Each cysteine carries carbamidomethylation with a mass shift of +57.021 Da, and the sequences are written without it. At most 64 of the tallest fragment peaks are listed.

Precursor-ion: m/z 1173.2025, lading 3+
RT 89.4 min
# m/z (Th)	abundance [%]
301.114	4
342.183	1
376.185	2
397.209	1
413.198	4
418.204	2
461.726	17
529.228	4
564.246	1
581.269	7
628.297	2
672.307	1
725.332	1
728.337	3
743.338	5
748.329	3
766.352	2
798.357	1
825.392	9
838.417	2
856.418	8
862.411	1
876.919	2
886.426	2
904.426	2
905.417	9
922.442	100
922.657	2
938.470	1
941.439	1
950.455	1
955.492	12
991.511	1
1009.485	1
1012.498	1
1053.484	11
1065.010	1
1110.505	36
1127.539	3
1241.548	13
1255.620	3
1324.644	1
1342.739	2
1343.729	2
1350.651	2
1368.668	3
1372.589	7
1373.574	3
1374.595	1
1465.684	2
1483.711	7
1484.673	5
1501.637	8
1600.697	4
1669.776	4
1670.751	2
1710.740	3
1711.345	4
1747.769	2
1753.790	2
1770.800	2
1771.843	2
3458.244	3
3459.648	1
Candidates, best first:
  EIEHYALVGDQLDWTFVEMMGMPPFYNER (0.99)
Formula: C160H229N37O47S3 | Monoisotopic mass: 3516.5829 Da | Precursor mass error: +0.8 ppm | Backbone bonds with an ion: 20 of 28 | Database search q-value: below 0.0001 | Residues whose order the peaks leave open: E1-Y5, G9-D10, L12-D13, N27-R29
Fragment assignments:
- 418.204: y3
- 581.269: y4
- 728.337: y5
- 825.392: y6
- 413.198: y6^2
- 922.442: y7
- 461.726: y7^2
- 1053.484: y8
- 1110.505: y9
- 1241.548: y10
- 1372.589: y11
- 1501.637: y12
- 1600.697: y13
- 1747.769: y14
- 672.307: b5
- 743.338: b6
- 856.418: b7
- 955.492: b8
- 1127.539: b10
- 628.297: b11^2
- 1483.711: b13
- 1669.776: b14
- 564.246: y4-17
- 904.426: y7-18
- 905.417: y7-17
- 725.332: b6-18
- 838.417: b7-18
- 876.919: b15-18^2
- 950.455: b16-18^2
- 1065.010: b18-17^2
- 301.114: int GDQ
- 342.183: int PPF
- 376.185: int FVE
- 748.329: int PPFYNE

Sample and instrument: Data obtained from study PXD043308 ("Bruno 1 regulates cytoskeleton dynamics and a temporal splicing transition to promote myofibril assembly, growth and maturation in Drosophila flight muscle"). Species: Drosophila melanogaster. Sample details: material: flight muscle. Digestion enzyme: trypsin. Which instrument and fragmentation? Q Exactive HF and HCD.